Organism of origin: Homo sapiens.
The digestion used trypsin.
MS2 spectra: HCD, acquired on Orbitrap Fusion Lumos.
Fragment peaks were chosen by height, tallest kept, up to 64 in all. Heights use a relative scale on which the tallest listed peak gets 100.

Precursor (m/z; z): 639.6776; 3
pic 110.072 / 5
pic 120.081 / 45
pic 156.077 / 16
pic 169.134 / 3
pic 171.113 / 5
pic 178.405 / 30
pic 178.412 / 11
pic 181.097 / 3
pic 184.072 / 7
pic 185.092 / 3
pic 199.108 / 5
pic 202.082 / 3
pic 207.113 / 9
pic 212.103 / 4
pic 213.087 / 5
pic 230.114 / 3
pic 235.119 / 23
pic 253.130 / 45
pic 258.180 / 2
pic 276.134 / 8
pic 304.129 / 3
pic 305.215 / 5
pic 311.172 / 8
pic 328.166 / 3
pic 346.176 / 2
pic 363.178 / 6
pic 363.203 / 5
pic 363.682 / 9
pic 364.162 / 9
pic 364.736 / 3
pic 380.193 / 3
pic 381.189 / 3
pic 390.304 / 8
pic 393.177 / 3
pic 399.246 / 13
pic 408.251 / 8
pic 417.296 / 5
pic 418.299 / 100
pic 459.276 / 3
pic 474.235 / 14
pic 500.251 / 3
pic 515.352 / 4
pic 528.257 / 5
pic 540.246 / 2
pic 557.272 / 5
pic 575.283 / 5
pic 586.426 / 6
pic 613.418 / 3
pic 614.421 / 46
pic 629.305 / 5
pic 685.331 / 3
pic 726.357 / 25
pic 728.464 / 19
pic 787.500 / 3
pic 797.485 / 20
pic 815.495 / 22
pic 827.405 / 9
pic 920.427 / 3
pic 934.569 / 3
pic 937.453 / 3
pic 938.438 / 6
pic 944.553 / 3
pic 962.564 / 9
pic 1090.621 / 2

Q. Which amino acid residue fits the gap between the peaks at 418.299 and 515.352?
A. The observed gap, 97.053, agrees with the residue mass of proline (P), 97.053.

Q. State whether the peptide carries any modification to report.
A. Yes; a TMTpro tag on the N-terminus.

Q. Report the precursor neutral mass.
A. Taking the proton mass 1.00728 off the m/z and then multiplying by 3 gives 1916.011 Da.

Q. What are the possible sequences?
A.
  (tmtpro)-LPVNSFQTPTFQPH, 0.99

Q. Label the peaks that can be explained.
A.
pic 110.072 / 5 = imm. H
pic 120.081 / 45 = imm. F
pic 156.077 / 16 = y1
pic 169.134 / 3 = unassigned
pic 171.113 / 5 = internal TP-28
pic 178.405 / 30 = unassigned
pic 178.412 / 11 = unassigned
pic 181.097 / 3 = internal TP-18
pic 184.072 / 7 = internal NS-18
pic 185.092 / 3 = unassigned
pic 199.108 / 5 = internal TP
pic 202.082 / 3 = internal NS
pic 207.113 / 9 = unassigned
pic 212.103 / 4 = internal QT-18
pic 213.087 / 5 = unassigned
pic 230.114 / 3 = internal QT
pic 235.119 / 23 = y2-18
pic 253.130 / 45 = y2
pic 258.180 / 2 = unassigned
pic 276.134 / 8 = internal FQ
pic 304.129 / 3 = unassigned
pic 305.215 / 5 = whole tag
pic 311.172 / 8 = internal PVN
pic 328.166 / 3 = internal PTF-18
pic 346.176 / 2 = internal PTF
pic 363.178 / 6 = y3-18
pic 363.203 / 5 = unassigned
pic 363.682 / 9 = y6(2+)
pic 364.162 / 9 = y3-17
pic 364.736 / 3 = unassigned
pic 380.193 / 3 = unassigned
pic 381.189 / 3 = y3
pic 390.304 / 8 = a1
pic 393.177 / 3 = unassigned
pic 399.246 / 13 = unassigned
pic 408.251 / 8 = unassigned
pic 417.296 / 5 = unassigned
pic 418.299 / 100 = b1
pic 459.276 / 3 = unassigned
pic 474.235 / 14 = internal FQTP
pic 500.251 / 3 = unassigned
pic 515.352 / 4 = b2
pic 528.257 / 5 = y4
pic 540.246 / 2 = unassigned
pic 557.272 / 5 = unassigned
pic 575.283 / 5 = unassigned
pic 586.426 / 6 = a3
pic 613.418 / 3 = unassigned
pic 614.421 / 46 = b3
pic 629.305 / 5 = y5
pic 685.331 / 3 = unassigned
pic 726.357 / 25 = y6
pic 728.464 / 19 = b4
pic 787.500 / 3 = a5
pic 797.485 / 20 = b5-18
pic 815.495 / 22 = b5
pic 827.405 / 9 = y7
pic 920.427 / 3 = unassigned
pic 934.569 / 3 = a6
pic 937.453 / 3 = y8-18
pic 938.438 / 6 = y8-17
pic 944.553 / 3 = b6-18
pic 962.564 / 9 = b6
pic 1090.621 / 2 = b7

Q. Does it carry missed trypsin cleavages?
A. No site was missed.

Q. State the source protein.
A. Rho GTPase-activating protein 35 (ARHGAP35, Q9NRY4), residues 646 to 659.

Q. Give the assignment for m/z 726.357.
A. The m/z 726.357 peak is y6, meaning the last 6 residues (PTFQPH), charge 1+.

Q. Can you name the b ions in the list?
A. b1, b2, b3, b4, b5, b6 and b7.